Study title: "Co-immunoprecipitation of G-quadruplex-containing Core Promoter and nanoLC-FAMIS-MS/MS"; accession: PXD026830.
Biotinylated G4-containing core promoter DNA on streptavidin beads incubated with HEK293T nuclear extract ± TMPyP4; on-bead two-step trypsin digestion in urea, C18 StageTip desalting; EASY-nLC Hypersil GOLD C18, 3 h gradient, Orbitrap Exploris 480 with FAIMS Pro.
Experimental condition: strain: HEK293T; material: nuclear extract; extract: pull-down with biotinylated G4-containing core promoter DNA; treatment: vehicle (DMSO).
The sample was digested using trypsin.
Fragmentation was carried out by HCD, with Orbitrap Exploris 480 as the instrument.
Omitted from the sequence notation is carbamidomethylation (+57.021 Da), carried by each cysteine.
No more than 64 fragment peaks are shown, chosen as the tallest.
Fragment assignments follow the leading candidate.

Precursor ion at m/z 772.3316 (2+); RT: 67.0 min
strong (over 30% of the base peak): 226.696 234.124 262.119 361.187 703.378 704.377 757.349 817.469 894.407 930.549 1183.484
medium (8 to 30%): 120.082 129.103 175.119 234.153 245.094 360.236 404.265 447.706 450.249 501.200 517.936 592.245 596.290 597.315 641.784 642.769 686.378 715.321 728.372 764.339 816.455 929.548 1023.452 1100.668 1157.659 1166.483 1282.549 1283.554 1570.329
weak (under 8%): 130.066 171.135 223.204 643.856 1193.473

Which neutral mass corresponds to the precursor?
1542.649 Da, calculated as (m/z − 1.00728) × 2.

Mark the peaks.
[(175.119, "y1"), (450.249, "y4"), (597.315, "y5"), (757.349, "y6"), (894.407, "y7"), (447.706, "y7²⁺"), (1023.452, "y8"), (1183.484, "y9"), (592.245, "y9²⁺"), (1282.549, "y10"), (641.784, "y10²⁺"), (715.321, "y11²⁺"), (262.119, "b2"), (361.187, "b3"), (245.094, "b2-NH3"), (234.124, "a2"), (120.082, "imm. F"), (1283.554, "y10 isotope")]

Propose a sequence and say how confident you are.
NFVCEHCFGAFR [99%]

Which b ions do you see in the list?
b2 and b3.

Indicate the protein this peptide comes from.
Zinc finger protein 740 (ZNF740, Q8NDX6), residues 100 to 111.

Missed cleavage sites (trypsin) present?
It has none.

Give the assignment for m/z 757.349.
The peak at m/z 757.349 belongs to y6, i.e. the last 6 residues (CFGAFR), charge 1+.